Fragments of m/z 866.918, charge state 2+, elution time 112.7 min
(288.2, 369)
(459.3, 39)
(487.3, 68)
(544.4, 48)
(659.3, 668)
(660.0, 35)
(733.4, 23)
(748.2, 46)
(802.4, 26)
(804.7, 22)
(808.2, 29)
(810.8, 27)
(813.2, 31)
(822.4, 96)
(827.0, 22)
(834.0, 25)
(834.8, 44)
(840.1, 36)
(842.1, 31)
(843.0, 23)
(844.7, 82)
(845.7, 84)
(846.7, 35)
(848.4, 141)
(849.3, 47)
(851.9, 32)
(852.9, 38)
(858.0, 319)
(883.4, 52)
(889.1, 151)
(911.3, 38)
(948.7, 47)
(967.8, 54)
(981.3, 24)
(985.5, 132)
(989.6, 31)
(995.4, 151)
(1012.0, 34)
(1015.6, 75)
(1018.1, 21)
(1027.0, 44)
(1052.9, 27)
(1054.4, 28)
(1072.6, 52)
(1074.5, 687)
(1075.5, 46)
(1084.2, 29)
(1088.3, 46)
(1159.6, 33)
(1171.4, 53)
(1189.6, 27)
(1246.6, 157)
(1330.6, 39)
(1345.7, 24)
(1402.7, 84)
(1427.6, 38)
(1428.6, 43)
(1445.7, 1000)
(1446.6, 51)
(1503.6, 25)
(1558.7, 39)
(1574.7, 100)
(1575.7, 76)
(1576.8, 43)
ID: [TMT6plex]-TGVGDYYSSGNDLR
Assignment confidence: 0.99
Elemental formula: C71[13C]4H114N19[15N]O27
Calculated monoisotopic mass: 1731.8267 Da
Intensity explained: 68%
Cleavages seen: 12 of 13
Ion assignments: 288.2 y2, 459.3 a3, 487.3 b3, 544.4 b4, 659.3 b5, 822.4 b6, 858.0 prec-H2O^2, 985.5 b7, 1072.6 b8, 1074.5 y9, 1075.5 y9 M+1, 1159.6 b9, 1171.4 y10-H2O, 1189.6 y10, 1246.6 y11, 1330.6 b11, 1345.7 y12, 1402.7 y13, 1427.6 b12-H2O, 1428.6 b12-NH3, 1445.7 b12, 1446.6 b12 M+1, 1558.7 b13

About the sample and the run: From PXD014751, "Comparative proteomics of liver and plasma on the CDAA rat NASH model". Source species: Rattus norvegicus. Conditions of this sample: strain: Han Wistar (RjHan:WI); time: 12 weeks on diet; diet: CDAA and CSAA animals mixed in one TMT plex. Digestion: trypsin. Tandem mass spectra were obtained on Orbitrap Fusion Lumos by means of CID fragmentation. The fragment scans are low resolution (about ±0.5 m/z).